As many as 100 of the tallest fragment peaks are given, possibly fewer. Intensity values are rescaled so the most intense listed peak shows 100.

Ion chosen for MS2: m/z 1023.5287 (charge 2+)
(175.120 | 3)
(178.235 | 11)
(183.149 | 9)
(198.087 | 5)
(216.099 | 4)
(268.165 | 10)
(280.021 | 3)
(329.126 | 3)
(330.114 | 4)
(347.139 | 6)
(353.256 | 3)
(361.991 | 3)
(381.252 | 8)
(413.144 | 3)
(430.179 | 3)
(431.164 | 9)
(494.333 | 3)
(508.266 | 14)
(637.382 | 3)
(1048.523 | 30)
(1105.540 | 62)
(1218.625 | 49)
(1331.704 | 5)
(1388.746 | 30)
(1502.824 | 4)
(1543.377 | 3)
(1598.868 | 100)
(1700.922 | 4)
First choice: QSMTPLGLLGPLSQDWFR - 99%
PTMs: none; Calculated mass: 2045.0404 Da; Matched intensity: 88%; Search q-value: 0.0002; Neutral mass: 2045.043 Da; Residues whose order the peaks leave open: Q1-S2, P5-L6, P11-D15, W16-F17
What each peak is: 175.120 [y1] | 508.266 [y3] | 1048.523 [y8] | 1105.540 [y9] | 1218.625 [y10] | 1331.704 [y11] | 1388.746 [y12] | 1598.868 [y14] | 216.099 [b2] | 347.139 [b3] | 198.087 [b2-H2O] | 329.126 [b3-H2O] | 330.114 [b3-NH3] | 430.179 [b4-H2O] | 431.164 [b4-NH3] | 268.165 [PLG internal] | 381.252 [PLGL internal] | 494.333 [PLGLL internal]

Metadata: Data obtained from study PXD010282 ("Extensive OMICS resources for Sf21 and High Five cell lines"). The study's record names Spodoptera frugiperda and Trichoplusia ni. The sample: strain: High Five; material: cells; extract: tryptic peptides, high pH reversed-phase prefractionated; method: MaxQuant Andromeda peak list, HCD FTMS. The sample was digested using trypsin. Where isotope peaks gave a fragment's charge, it was converted to its singly charged m/z.